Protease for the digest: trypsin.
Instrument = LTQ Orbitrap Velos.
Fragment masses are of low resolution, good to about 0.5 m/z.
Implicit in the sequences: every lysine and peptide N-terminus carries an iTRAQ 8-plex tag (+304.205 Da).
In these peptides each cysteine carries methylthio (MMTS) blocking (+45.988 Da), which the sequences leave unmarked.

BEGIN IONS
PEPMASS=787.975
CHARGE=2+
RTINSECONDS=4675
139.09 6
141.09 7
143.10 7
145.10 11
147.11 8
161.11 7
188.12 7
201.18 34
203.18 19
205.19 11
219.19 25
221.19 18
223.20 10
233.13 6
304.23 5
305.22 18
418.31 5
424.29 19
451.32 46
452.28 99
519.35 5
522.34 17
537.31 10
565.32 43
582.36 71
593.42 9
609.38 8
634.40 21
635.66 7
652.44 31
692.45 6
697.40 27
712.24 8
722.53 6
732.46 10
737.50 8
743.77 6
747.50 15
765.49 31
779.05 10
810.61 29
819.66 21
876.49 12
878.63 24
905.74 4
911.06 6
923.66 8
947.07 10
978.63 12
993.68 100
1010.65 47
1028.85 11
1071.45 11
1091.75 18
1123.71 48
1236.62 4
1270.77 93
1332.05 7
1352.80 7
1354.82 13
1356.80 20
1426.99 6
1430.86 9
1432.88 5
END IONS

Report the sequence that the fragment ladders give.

The precursor m/z of 787.975 at charge 2+ translates to a neutral mass of 1573.935 Da.

y ladder as read from the C-terminus, with water plus a proton (19.018) as the base:
y1 451.32: +432.30 = K(+304.21)
y2 582.36: +131.04 = M
y3 697.40: +115.04 = D
y4 810.61: +113.21 = L/I
y5 923.66: +113.05 = L/I
y6 1010.65: +86.99 = S
y7 1123.71: +113.06 = L/I
The gap from the last y ion to the whole peptide (MH+) is 451.23, which corresponds to F with the terminal +304.21

The b series goes from the N-terminus, and its starting value is a proton (1.007):
b1 452.28: +451.27 = F with the terminal +304.21
b2 565.32: +113.04 = L/I
b3 652.44: +87.12 = S
b4 765.49: +113.05 = L/I
b5 878.63: +113.14 = L/I
b6 993.68: +115.05 = D
Subtract the last b ion from the whole peptide (MH+, less water): 563.25 = a gap that could be K(+304.21) + M

The sequence assigned to this spectrum is FISLLDMK, and its computed mass is 1573.936 Da. The ladders do not distinguish L from I.

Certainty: 0.99
Peaks accounted for:
ion	m/z
y1	451.32
y2	582.36
y3	697.40
y4	810.61
y5	923.66
y6	1010.65
y7	1123.71
b1	452.28
b2	565.32
b3	652.44
b4	765.49
b5	878.63
b6	993.68
b3-H2O	634.40
b4-H2O	747.50
a1	424.29
a2	537.31
a4	737.50
precursor-H2O²⁺	779.05